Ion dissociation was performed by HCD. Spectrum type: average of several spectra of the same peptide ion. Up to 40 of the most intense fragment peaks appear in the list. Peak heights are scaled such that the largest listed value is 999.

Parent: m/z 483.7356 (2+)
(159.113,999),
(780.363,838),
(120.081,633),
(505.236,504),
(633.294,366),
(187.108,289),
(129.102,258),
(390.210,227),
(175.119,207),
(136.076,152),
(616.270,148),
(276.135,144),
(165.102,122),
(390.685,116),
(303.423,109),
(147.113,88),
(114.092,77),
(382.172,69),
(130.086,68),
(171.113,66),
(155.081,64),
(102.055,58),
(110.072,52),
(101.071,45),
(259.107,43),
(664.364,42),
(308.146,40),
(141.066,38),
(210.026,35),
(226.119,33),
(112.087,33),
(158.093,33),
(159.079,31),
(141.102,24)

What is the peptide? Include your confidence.
SVFQDSQR
Match confidence: secure

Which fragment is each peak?
175.119  y1
390.210  y3
505.236  y4
633.294  y5
780.363  y6
390.685  y6²⁺
187.108  b2
158.093  y1-NH3
616.270  y5-NH3
308.146  y5-H2O²⁺
382.172  y6-NH3²⁺
159.113  a2
276.135  int. FQ
101.071  imm(Q)
112.087  imm(R-NH3)
120.081  imm(F)